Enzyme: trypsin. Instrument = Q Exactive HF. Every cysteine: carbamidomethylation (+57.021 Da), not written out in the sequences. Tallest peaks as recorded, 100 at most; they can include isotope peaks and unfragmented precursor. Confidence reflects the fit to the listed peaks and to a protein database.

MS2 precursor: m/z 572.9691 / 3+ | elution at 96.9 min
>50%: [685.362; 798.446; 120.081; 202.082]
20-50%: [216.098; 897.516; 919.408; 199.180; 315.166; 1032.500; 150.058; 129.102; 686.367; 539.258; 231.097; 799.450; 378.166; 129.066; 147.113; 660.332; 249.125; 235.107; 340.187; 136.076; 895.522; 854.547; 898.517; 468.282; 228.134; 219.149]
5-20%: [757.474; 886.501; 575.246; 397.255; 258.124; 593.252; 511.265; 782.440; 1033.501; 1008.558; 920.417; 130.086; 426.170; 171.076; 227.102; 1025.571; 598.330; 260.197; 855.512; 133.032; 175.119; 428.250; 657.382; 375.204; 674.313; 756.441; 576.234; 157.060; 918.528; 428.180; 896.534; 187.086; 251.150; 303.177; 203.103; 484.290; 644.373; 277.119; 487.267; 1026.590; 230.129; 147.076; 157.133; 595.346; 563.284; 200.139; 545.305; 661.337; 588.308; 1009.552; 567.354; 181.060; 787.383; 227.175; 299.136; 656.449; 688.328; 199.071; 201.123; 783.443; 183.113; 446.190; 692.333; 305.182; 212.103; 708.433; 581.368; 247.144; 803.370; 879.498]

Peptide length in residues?
Residues: 15.

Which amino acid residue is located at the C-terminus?
Lysine (K).

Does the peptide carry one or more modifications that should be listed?
No modification to report.

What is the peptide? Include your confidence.
TNTEFVQVLSNSHLK - very high, 99%

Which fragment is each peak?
[(147.113, "y1+"), (260.197, "y2+"), (397.255, "y3+"), (484.290, "y4+"), (598.330, "y5+"), (685.362, "y6+"), (798.446, "y7+"), (897.516, "y8+"), (1025.571, "y9+"), (216.098, "b2+"), (446.190, "b4+"), (593.252, "b5+"), (692.333, "b6+"), (129.102, "y1-H2O+"), (130.086, "y1-NH3+"), (879.498, "y8-H2O+"), (1008.558, "y9-NH3+"), (199.071, "b2-NH3+"), (299.136, "b3-H2O+"), (428.180, "b4-H2O+"), (575.246, "b5-H2O+"), (576.234, "b5-NH3+"), (674.313, "b6-H2O+"), (315.166, "int LSN"), (375.204, "int FVQ"), (378.166, "int TEF"), (426.170, "int SNSH"), (428.250, "int QVLS"), (120.081, "Imm-F"), (686.367, "y6+ iso1"), (799.450, "y7+ iso1"), (898.517, "y8+ iso1")]

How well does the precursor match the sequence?
The deviation from the calculated m/z of 572.9687 is +0.7 ppm.